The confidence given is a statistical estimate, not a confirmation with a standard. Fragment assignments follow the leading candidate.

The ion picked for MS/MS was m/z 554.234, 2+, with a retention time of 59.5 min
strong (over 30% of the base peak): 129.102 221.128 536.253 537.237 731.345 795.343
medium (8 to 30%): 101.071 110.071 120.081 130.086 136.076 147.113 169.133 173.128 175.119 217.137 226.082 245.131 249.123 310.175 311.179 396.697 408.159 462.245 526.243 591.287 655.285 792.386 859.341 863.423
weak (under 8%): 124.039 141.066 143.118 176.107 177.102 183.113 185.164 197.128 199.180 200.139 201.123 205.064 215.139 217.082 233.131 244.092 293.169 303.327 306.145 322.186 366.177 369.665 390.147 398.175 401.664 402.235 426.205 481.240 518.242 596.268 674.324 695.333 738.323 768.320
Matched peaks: y1 (175.12), y2 (322.19), y4 (526.24), y5 (655.29), y6(2+) (401.66), y7 (859.34), b2 (249.12), b3 (306.15), y4-CH4SO (462.25), y5-CH4SO (591.29), y6-CH4SO (738.32), y6-CH4SO(2+) (369.67), y7-CH4SO (795.34), a2 (221.13), imm. F (120.08)
Hits:
1. TFGM[Oxidation]EGM[Oxidation]FR: almost certain
PTMs: oxidation on M4 and oxidation on M7 | Elemental formula: C47H70N12O15S2 | Calculated monoisotopic mass: 1106.4525 Da | Explained intensity: 36% | Bonds covered: 6 of 8 | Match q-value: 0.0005 | Neutral mass: 1106.453 Da

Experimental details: Sample details: organism: microbial mat metagenome (Epsilon- and Gammaproteobacteria); material: filamentous microbial biofilm; setting: shallow-water marine gas vent, about 3 m depth; extract: total protein, Laemmli buffer and urea, in-gel trypsin digest; method: label-free nanoLC-MS/MS, C18, Q Exactive HF, data-dependent acquisition. Proteolysis: trypsin.